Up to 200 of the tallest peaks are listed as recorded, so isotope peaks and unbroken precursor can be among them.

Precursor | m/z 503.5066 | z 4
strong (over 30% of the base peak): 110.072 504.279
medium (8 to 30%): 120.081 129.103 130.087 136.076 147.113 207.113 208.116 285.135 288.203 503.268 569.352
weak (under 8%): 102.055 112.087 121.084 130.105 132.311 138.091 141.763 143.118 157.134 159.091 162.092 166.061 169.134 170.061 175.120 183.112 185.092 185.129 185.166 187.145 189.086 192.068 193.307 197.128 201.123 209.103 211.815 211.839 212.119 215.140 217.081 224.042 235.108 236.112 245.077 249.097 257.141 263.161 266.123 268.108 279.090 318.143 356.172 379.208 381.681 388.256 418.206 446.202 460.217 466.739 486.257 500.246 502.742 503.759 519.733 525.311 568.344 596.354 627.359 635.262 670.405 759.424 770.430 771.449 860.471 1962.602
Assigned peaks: 147.113 y1, 388.256 y4, 525.311 y5, 263.161 y5++, 596.354 y6, 759.424 y7, 860.471 y8, 466.739 y17++++, 285.135 b2, 356.172 b3, 519.733 b9++, 418.206 b11+++, 129.103 y1-H2O, 130.087 y1-NH3, 446.202 b8-H2O++, 257.141 a2, 157.134 int. AL-CO, 185.129 int. AL, 187.145 int. LT-CO, 189.086 int. TS, 197.128 int. LT-H2O, 207.113 int. YA-CO, 209.103 int. HA, 215.140 int. LT, 217.081 int. DE-CO, 235.108 int. YA, 245.077 int. DE, 266.123 int. AHG, 379.208 int. HGAL, 102.055 imm(E), 110.072 imm(H), 120.081 imm(F), 136.076 imm(Y), 121.084 imm(F) isotope, 130.105 y1-H2O isotope, 208.116 int. YA-CO isotope, 236.112 int. YA isotope
Best hit: FHALTSHDEITYAHGALK
Match probability: 0.99
Theoretical neutral mass: 2009.9959 Da
Precursor error: +0.7 ppm
Explained intensity: 49%
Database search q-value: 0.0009
From protein: Fumarate hydratase class II (fumC, P07343)
Protein positions: 263-280
Organism: Bacillus subtilis
Neutral mass: 2009.997 Da

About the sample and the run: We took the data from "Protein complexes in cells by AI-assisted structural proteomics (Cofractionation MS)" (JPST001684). The sample is from Bacillus subtilis subsp. subtilis str. 168. Experimental condition: strain: 168. The peptides result from digestion with trypsin. The instrument in this experiment was Q Exactive.